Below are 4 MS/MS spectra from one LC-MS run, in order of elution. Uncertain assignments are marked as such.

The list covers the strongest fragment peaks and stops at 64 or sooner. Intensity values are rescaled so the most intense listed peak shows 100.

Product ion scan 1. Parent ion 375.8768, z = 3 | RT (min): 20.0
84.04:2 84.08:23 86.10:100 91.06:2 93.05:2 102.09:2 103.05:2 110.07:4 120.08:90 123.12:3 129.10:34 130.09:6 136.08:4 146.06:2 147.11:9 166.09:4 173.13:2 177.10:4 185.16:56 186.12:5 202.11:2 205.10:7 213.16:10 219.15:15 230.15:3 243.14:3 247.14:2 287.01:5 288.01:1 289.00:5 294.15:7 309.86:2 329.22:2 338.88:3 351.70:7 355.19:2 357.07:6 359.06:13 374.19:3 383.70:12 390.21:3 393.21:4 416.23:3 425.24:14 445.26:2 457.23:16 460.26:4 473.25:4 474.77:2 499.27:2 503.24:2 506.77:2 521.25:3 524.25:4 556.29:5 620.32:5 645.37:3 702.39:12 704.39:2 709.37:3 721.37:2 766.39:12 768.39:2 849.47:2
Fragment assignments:
imm. L/I: 86.10
imm. F: 120.08
y1-H2O: 129.10
imm. K-NH3: 84.08
y7++: 425.24
b6++: 383.70
y6: 702.39
b6: 766.39
y1: 147.11
y6++: 351.70
internal FG: 205.10
y1-NH3: 130.09
internal FG-CO: 177.10
imm. Y: 136.08
y5: 645.37
y7-H2O++: 416.23
y8++: 506.77
imm. E-H2O: 84.04
y7: 849.47
internal ERNV: 499.27
Leading candidate: LYFGERNVK
Chance of being right: 80%

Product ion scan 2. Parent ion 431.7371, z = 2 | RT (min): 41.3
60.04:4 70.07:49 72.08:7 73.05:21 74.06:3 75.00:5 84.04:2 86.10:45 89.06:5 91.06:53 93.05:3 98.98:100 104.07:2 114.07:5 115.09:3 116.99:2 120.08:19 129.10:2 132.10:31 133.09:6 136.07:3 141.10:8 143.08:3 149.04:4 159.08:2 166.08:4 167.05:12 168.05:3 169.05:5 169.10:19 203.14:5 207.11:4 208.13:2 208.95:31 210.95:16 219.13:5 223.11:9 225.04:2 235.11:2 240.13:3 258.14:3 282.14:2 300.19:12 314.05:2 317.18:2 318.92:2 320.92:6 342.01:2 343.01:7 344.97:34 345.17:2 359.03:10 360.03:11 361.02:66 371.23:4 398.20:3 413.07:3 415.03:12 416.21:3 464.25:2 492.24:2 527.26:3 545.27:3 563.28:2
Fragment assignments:
imm. P: 70.07
imm. L/I: 86.10
y1: 132.10
imm. F: 120.08
y3: 300.19
imm. V: 72.08
y2: 203.14
a2: 207.11
y4: 371.23
imm. S: 60.04
b6-H2O: 545.27
imm. T: 74.06
internal APA: 240.13
internal TGV: 258.14
b2: 235.11
b5: 492.24
b6: 563.28
a5: 464.25
internal STGV: 345.17
Leading candidate: FSTGVAPAL
Chance of being right: 85%
Precursor error: +0.0 ppm | Bonds covered: 5 of 8 | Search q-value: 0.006 | Residues whose order the peaks leave open: F1-S2, T3-V5

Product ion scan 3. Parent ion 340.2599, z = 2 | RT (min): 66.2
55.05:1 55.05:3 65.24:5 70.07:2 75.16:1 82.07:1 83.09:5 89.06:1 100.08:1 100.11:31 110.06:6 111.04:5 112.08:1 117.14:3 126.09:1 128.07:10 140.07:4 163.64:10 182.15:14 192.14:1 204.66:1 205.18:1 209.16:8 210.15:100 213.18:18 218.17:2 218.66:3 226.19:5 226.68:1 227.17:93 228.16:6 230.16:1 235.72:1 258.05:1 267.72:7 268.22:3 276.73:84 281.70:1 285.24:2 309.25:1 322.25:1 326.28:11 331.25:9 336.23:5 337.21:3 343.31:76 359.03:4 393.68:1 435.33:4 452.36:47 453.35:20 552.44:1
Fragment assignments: no ion series assigned
Leading candidate: unidentified

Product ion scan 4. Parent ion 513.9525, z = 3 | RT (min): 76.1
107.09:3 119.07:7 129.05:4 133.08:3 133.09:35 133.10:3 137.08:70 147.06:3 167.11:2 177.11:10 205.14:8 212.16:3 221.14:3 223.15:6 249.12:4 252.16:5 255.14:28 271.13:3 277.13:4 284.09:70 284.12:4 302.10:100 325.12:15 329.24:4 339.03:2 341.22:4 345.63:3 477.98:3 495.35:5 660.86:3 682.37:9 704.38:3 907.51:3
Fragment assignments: no ion series assigned
Leading candidate: unidentified

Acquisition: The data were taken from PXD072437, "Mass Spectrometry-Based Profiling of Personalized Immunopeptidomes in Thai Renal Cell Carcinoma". In terms of species, the sample is from Homo sapiens. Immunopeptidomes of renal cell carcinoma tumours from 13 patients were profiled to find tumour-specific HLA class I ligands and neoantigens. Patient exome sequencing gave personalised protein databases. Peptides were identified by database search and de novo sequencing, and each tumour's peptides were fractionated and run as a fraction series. Sample conditions: material: kidney tumour tissue; clinical group: renal cell carcinoma; extract: HLA class I immunopeptides (W6/32 immunoprecipitation); fraction: 3. The peptides were measured without protease digestion. Note that the instrument was Q Exactive HF.